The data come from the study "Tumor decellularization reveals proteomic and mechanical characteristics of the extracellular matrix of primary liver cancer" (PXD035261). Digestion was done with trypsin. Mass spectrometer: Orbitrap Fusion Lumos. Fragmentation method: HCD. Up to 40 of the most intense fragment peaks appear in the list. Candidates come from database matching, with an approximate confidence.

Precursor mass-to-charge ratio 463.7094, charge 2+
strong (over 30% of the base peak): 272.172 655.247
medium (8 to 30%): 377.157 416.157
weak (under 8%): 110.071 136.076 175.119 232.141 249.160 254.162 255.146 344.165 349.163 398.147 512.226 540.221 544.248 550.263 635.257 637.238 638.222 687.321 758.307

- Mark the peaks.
  110.071: H immonium, 136.076: Y immonium, 175.119: y1, 254.162: y2-H2O, 255.146: y2-NH3, 272.172: y2, 344.165: y5^2+, 349.163: a3, 377.157: b3, 416.157: int HYD, 512.226: a4, 540.221: b4, 550.263: y4, 637.238: b5-H2O, 638.222: b5-NH3, 655.247: b5, 687.321: y5

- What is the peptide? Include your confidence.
  (pyro)-QQHYDPR, 99%

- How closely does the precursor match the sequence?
  m/z calculated: 463.7094. Resulting error: 0.0 ppm.

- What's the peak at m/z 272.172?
  The signal at m/z 272.172 is annotated y2: the last 2 residues (PR), charge 1+.

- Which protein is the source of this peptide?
  Collagen alpha-1(X) chain (COL10A1, Q03692), residues 579 to 585.